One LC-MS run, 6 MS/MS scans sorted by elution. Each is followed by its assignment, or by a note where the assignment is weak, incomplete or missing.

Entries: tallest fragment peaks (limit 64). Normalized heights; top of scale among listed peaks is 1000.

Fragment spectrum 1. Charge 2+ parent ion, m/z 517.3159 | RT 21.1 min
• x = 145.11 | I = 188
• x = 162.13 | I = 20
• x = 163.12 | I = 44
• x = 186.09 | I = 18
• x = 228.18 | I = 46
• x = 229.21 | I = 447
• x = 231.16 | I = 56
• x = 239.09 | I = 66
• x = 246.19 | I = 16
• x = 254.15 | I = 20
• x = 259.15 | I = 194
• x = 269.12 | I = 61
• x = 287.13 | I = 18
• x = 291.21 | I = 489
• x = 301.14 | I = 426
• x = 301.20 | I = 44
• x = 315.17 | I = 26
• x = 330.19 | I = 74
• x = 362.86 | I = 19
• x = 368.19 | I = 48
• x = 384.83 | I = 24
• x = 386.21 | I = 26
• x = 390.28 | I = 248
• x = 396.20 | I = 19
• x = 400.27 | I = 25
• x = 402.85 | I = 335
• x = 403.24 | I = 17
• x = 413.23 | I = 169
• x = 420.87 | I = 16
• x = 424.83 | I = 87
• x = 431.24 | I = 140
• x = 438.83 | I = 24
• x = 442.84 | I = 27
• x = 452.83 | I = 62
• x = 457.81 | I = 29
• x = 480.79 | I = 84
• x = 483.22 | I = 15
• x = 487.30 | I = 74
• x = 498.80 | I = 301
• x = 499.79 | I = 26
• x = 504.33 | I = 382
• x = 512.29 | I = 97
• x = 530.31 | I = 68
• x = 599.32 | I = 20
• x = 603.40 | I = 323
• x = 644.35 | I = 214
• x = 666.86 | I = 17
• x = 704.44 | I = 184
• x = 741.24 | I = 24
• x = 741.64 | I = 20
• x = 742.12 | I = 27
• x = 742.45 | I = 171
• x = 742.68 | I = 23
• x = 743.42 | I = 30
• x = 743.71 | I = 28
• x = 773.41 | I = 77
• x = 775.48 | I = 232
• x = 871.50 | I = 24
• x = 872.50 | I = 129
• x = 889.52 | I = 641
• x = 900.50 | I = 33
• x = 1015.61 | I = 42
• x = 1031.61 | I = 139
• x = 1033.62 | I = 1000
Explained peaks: {"291.21": "y1 +K(+144.10)", "390.28": "y2 +V", "504.33": "y3 +N", "603.40": "y4 +V", "704.44": "y5 +T", "775.48": "y6 +A", "259.15": "b1 +(+144.10)-N", "330.19": "b2 +A", "431.24": "b3 +T", "530.31": "b4 +V", "644.35": "b5 +N", "743.42": "b6 +V", "487.30": "y3-NH3", "413.23": "b3-H2O", "512.29": "b4-H2O", "231.16": "a1", "403.24": "a3", "1033.62": "precursor", "315.17": "internal TVN", "386.21": "internal ATVN", "145.11": "cleaved tag"}
Assignment: (+144.10)-NATVNVK(+144.10)
Match probability: 0.99
Theoretical neutral mass: 1032.6171 Da
Backbone bonds with an ion: 6 of 6
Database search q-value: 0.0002
Measured neutral mass: 1032.617 Da
Order not shown by the fragments: none

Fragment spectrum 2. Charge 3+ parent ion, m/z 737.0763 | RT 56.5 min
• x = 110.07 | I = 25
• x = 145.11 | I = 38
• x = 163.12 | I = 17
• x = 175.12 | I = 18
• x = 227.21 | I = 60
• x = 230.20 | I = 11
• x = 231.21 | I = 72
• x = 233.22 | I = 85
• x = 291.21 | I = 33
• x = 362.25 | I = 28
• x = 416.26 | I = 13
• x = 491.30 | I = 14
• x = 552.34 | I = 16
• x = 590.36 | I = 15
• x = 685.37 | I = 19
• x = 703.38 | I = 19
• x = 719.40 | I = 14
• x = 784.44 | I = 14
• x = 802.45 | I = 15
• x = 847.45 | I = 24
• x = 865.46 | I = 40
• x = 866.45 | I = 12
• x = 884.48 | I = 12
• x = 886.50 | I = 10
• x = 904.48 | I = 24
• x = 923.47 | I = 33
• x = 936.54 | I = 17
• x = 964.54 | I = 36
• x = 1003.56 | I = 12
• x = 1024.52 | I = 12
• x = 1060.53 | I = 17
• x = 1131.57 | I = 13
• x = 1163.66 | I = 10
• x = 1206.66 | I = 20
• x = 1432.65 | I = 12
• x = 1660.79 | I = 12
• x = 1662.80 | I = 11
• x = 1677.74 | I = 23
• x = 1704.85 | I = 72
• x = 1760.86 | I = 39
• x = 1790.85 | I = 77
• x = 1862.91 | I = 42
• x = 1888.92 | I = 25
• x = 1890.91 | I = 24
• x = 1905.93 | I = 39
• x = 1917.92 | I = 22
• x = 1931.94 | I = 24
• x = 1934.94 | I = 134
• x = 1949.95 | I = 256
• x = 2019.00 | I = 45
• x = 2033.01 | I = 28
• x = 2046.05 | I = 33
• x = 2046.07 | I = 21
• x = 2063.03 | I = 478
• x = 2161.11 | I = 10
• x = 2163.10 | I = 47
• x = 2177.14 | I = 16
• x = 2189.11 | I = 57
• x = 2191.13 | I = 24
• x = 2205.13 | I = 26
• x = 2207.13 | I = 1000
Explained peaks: {"175.12": "y1 +R", "886.50": "y8", "1704.85": "y15-NH3", "110.07": "imm H", "145.11": "cleaved tag"}
Assignment: (+144.10)-K(+144.10)ALQEAQEHADAVIIER
Match probability: 0.60
Other candidates: something unlisted (0.40)
Measured neutral mass: 2208.207 Da

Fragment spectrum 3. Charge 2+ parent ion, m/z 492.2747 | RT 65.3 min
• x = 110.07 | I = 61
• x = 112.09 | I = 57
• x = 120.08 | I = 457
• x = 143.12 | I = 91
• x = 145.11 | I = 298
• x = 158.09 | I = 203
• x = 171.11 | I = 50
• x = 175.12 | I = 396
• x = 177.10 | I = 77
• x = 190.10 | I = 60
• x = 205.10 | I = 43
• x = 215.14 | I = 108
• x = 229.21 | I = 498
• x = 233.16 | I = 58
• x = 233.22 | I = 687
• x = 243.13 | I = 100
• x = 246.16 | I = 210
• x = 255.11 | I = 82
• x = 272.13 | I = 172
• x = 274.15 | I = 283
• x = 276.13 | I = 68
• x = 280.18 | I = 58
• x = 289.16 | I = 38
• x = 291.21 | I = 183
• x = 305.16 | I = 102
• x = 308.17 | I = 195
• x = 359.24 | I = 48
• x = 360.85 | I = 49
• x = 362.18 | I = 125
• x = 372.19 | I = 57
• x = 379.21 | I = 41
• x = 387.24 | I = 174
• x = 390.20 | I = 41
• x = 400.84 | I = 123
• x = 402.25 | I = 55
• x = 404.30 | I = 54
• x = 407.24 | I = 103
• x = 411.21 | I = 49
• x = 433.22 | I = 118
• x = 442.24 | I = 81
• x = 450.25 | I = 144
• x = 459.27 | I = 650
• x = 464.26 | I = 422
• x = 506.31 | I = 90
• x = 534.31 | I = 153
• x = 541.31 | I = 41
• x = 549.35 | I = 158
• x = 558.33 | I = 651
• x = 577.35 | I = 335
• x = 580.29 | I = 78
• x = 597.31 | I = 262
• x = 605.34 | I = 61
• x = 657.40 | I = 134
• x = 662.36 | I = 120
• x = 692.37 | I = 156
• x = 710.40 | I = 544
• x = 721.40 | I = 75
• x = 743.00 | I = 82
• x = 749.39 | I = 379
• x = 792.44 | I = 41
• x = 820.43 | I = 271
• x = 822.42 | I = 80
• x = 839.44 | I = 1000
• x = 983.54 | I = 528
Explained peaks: {"175.12": "y1 +R", "379.21": "y3 +GF", "450.25": "y4 +A", "597.31": "y5 +F", "710.40": "y6 +L", "274.15": "b1 +(+144.10)-E", "387.24": "b2 +L", "534.31": "b3 +F", "605.34": "b4 +A", "662.36": "b5 +G", "158.09": "y1-NH3", "305.16": "y2-NH3", "362.18": "y3-NH3", "433.22": "y4-NH3", "580.29": "y5-NH3", "246.16": "a1", "359.24": "a2", "506.31": "a3", "577.35": "a4", "983.54": "precursor", "276.13": "internal FAG", "112.09": "imm R-NH3", "120.08": "imm F", "145.11": "cleaved tag"}
Assignment: (+144.10)-ELFAGFR
Match probability: 0.99
Theoretical neutral mass: 982.5358 Da
Backbone bonds with an ion: 6 of 6
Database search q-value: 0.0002
Measured neutral mass: 982.535 Da
Order not shown by the fragments: none

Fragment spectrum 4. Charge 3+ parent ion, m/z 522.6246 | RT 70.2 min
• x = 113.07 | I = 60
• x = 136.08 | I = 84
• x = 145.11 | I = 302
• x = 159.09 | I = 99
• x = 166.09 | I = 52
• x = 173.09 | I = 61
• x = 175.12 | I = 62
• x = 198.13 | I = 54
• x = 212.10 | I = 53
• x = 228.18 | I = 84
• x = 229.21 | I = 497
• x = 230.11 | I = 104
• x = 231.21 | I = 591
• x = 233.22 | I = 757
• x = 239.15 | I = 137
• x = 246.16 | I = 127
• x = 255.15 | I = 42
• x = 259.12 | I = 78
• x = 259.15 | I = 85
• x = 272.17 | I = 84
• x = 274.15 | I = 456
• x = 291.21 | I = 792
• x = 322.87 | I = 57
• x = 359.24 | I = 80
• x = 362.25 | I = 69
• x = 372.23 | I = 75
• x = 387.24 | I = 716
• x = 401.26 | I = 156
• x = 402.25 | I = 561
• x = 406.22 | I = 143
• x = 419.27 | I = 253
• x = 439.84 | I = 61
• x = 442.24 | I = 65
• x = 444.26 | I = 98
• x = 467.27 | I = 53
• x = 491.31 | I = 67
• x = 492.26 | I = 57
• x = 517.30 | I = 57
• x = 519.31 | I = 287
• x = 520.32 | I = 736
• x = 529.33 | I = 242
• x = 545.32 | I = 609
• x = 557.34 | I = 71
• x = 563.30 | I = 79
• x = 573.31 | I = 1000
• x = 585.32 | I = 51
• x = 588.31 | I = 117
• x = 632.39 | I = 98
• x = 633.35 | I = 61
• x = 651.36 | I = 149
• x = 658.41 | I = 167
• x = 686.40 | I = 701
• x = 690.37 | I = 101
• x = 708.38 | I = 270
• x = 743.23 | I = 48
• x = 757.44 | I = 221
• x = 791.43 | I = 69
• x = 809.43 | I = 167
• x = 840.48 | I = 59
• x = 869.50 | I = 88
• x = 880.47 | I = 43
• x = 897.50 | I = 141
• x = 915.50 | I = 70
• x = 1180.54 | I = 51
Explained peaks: {"291.21": "y1 +K(+144.10)", "419.27": "y2 +Q", "520.32": "y3 +T", "651.36": "y4 +M", "708.38": "y5 +G", "809.43": "y6 +T", "880.47": "y7 +A", "274.15": "b1 +(+144.10)-E", "387.24": "b2 +L", "573.31": "b3 +W", "686.40": "b4 +L", "757.44": "b5 +A", "915.50": "b7 +TG", "401.26": "y2-H2O", "402.25": "y2-NH3", "633.35": "y4-H2O", "690.37": "y5-H2O", "791.43": "y6-H2O", "840.48": "b6-H2O", "897.50": "b7-H2O", "246.16": "a1", "359.24": "a2", "545.32": "a3", "658.41": "a4", "173.09": "internal AT", "212.10": "internal TQ-H2O", "230.11": "internal TQ", "159.09": "imm W", "145.11": "cleaved tag"}
Assignment: (+144.10)-ELWLATGMTQK(+144.10)
Match probability: 0.99
Theoretical neutral mass: 1564.8527 Da
Backbone bonds with an ion: 10 of 10
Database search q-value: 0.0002
Protein: KorC (ESCNG_190008, D5K9I7)
Measured neutral mass: 1564.852 Da
Order not shown by the fragments: none

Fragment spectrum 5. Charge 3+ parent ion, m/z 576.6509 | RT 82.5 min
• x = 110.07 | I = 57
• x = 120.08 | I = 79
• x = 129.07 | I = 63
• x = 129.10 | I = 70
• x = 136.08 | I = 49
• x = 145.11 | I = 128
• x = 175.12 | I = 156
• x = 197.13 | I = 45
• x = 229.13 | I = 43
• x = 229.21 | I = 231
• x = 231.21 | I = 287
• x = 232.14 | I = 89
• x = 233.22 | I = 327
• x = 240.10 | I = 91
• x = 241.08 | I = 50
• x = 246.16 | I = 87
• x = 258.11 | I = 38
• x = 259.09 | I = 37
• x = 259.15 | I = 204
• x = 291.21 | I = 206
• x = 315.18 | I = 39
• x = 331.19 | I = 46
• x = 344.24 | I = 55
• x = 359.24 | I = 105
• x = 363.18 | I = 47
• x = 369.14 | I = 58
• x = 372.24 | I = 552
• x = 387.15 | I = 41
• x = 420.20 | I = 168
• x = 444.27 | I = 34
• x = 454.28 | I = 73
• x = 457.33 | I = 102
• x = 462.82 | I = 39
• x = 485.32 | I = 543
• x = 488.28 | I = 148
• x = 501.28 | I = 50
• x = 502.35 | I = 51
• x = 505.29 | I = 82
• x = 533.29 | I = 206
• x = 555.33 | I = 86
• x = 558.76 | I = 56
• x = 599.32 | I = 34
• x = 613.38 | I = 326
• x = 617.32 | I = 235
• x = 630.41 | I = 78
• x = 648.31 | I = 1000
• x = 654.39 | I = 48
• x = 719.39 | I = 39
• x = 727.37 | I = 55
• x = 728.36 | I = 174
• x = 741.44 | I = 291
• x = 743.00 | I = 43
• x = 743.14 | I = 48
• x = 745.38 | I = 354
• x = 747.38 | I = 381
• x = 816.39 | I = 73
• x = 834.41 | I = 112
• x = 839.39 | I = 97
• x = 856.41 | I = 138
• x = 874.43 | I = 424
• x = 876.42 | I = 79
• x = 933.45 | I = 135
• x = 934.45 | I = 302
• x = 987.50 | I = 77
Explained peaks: {"175.12": "y1 +R", "246.16": "y2 +A", "359.24": "y3 +I", "488.28": "y4 +E", "617.32": "y5 +E", "745.38": "y6 +Q", "874.43": "y7 +E", "987.50": "y8 +L", "259.15": "b1 +(+144.10)-N", "372.24": "b2 +L", "485.32": "b3 +I", "613.38": "b4 +Q", "741.44": "b5 +Q", "229.13": "y2-NH3", "599.32": "y5-H2O", "727.37": "y6-H2O", "728.36": "y6-NH3", "856.41": "y7-H2O", "344.24": "a2", "457.33": "a3", "240.10": "internal EQ-H2O", "241.08": "internal EE-H2O", "258.11": "internal EQ", "259.09": "internal EE", "369.14": "internal EQE-H2O", "387.15": "internal EQE", "145.11": "cleaved tag"}
Assignment: (+144.10)-NLIQQLEQEEIAR
Match probability: 0.99
Theoretical neutral mass: 1726.9335 Da
Backbone bonds with an ion: 12 of 12
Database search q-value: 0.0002
Protein: Large ribosomal subunit protein bL19 (rplS, Q5FA60)
Measured neutral mass: 1726.931 Da
Order not shown by the fragments: none
Further peaks fit a co-eluting peptide: (+144.10)-SMGLDVEGVV, charge 2, m/z 575.30; its peaks: b2 363.18, b3 420.20, b4 533.29, b5 648.31, b6 747.38, b7 876.42, b8 933.45

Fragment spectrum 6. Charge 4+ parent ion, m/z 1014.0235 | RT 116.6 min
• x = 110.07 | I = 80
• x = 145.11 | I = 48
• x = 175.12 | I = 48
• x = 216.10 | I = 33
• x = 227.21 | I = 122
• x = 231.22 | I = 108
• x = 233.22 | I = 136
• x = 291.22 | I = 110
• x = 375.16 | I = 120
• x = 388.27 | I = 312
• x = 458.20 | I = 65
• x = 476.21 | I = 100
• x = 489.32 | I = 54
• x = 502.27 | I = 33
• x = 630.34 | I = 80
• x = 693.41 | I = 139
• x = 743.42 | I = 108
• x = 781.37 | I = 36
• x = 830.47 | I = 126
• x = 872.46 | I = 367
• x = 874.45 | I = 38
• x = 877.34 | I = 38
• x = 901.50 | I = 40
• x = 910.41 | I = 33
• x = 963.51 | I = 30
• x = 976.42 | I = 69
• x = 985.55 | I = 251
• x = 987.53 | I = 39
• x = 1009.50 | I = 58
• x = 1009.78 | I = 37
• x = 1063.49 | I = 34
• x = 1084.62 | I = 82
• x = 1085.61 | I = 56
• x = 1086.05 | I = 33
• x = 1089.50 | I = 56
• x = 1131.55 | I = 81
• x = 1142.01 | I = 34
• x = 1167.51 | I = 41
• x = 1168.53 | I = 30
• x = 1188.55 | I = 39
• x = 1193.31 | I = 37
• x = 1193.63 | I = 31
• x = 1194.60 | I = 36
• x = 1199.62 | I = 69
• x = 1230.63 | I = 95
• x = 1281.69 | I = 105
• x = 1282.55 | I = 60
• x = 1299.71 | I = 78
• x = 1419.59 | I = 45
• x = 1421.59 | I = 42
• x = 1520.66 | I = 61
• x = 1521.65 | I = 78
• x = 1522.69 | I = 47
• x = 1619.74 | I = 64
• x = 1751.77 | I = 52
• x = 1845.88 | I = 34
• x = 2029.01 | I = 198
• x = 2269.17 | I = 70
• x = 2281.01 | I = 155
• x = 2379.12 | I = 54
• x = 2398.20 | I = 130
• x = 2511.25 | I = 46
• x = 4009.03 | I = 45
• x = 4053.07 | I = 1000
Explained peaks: {"291.22": "y1 +K(+144.10)", "388.27": "y2 +P", "489.32": "y3 +T", "693.41": "y5 +GF", "830.47": "y6 +H", "901.50": "y7 +A", "1131.55": "y9 +DD", "1230.63": "y10 +V", "1193.31": "y32 3+", "375.16": "b2 +(+144.10)-DD", "476.21": "b3 +T", "877.34": "b7", "976.42": "b8 +V", "1089.50": "b9 +L", "1188.55": "b10 +V", "2269.17": "b20", "2398.20": "b21 +E", "1199.62": "b21 2+", "2511.25": "b22 +I", "458.20": "b3-H2O", "1009.50": "precursor-H2O 4+", "1009.78": "precursor-NH3 4+", "4053.07": "precursor", "110.07": "imm H", "145.11": "cleaved tag"}
Assignment: (+144.10)-DDTPGSC(+57.02)VLVTQEGSRPLLVEIQALVDDAHGFTPK(+144.10)
Match probability: 0.99
Theoretical neutral mass: 4052.0768 Da
Backbone bonds with an ion: 17 of 34
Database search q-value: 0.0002
Measured neutral mass: 4052.065 Da
Order not shown by the fragments: D1-D2, P4-C7, T11-V20, Q23-L25, G31-F32
Further peaks fit a co-eluting peptide: (+144.10)-QQTQLELVNTLEQVGVTC(+57.02)IMVTHDQEEAMTMATR, charge 4, m/z 1012.99; its peaks: y1 175.12, b3 502.27, b5 743.42, y7 781.37, b6 872.46, y8 910.41, b7 985.55, b8 1084.62, y10 1167.51, b10 1299.71, y20 2281.01

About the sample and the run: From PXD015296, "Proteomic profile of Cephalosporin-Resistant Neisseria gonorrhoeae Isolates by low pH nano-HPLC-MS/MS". The sample was prepared from Neisseria gonorrhoeae. Recorded for this sample: material: cells; medium: GC agar; time: 20 h growth; extract: whole-cell lysate, tryptic peptides; itraq channels: reference strain ATCC 49226 (114) and three cephalosporin-resistant clinical isolates (115, 116, 117). Digestion: trypsin. Instrument for these spectra: Q Exactive.